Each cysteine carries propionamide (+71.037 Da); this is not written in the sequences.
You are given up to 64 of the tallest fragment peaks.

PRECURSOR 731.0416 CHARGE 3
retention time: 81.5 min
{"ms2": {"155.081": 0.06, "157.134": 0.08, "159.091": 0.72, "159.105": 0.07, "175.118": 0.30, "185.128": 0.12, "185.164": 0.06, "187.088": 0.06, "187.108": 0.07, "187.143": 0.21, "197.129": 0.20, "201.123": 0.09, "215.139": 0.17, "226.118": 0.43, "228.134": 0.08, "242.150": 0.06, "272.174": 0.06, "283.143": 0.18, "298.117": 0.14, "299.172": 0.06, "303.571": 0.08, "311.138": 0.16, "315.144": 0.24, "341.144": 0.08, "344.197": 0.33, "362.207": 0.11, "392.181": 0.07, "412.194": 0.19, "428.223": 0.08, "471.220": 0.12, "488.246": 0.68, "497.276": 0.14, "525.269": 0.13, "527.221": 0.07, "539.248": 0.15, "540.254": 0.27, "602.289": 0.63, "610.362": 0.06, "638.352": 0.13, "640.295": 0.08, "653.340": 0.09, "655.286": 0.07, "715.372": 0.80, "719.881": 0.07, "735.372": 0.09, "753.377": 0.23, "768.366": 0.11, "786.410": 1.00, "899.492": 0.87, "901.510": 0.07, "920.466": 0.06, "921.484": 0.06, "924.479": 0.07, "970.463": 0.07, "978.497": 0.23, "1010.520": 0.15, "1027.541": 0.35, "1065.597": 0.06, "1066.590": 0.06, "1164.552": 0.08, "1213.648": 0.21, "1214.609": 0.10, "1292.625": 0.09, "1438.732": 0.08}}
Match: LTFYLDPQWQLALNPSER
Confidence: 99%
Modifications: none; Formula: C102H151N25O29; Theoretical neutral mass: 2190.1110 Da; Mass error: -3.6 ppm; Bond coverage: 13 of 17; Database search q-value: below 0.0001; Precursor neutral mass: 2190.103 Da
Ions assigned: 157.134 = LA-CO internal, 159.091 = imm W, 175.118 = y1, 185.128 = LA internal, 187.143 = a2, 197.129 = b2-H2O, 215.139 = b2, 226.118 = PQ internal, 228.134 = LN internal, 242.150 = QL internal, 283.143 = FY-CO internal, 299.172 = ALN internal, 311.138 = FY internal, 315.144 = QW internal, 341.144 = DPQ internal, 344.197 = b3-H2O, 362.207 = b3, 392.181 = YLD internal, 412.194 = PQW internal, 471.220 = y4-NH3, 488.246 = y4, 497.276 = a4, 525.269 = b4, 527.221 = DPQW internal, 539.248 = FYLD internal, 540.254 = PQWQ internal, 602.289 = y5, 610.362 = a5, 638.352 = b5, 653.340 = PQWQL internal, 715.372 = y6, 719.881 = y12++, 735.372 = b6-H2O, 753.377 = b6, 786.410 = y7, 899.492 = y8, 978.497 = b8, 1010.520 = y9-NH3, 1027.541 = y9, 1292.625 = b10, 1438.732 = y12

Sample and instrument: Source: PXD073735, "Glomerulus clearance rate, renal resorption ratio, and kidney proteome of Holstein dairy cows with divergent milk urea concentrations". Organism(s): Bos taurus. The proteins had been digested by trypsin. The measurements were made on Q Exactive HF.